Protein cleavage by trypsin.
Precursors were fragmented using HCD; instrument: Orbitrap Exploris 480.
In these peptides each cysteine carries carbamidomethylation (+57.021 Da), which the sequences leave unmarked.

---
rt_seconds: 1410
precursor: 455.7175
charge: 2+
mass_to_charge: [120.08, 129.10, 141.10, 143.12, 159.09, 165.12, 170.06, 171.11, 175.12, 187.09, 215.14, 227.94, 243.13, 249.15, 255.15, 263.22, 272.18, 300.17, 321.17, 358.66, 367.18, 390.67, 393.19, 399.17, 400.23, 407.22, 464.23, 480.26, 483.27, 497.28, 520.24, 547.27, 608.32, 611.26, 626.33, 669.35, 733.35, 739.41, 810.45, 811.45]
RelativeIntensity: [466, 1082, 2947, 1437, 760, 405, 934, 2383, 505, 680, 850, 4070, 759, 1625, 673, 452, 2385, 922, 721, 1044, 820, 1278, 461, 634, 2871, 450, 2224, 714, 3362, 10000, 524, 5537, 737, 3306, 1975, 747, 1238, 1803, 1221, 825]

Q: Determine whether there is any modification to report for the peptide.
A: Yes, oxidation on M3 and oxidation on M6.

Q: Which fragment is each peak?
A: 175.12: y(1); 393.19: y(3); 464.23: y(4); 611.26: y(5); 399.17: y(6)(2+); 300.17: b(2); 547.27: y(5)-CH4SO; 390.67: y(6)-NH3(2+); 272.18: a(2); 159.09: imm(W)

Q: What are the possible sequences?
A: LWM[+15.9949]AAM[+15.9949]R
Confidence in the match: firm, 99%
Looks chimeric with: VAIEPGAPR, charge 2, m/z 455.26; its peaks: 171.11: b(2); 400.23: y(4); 497.28: y(5); 626.33: y(6); 739.41: y(7)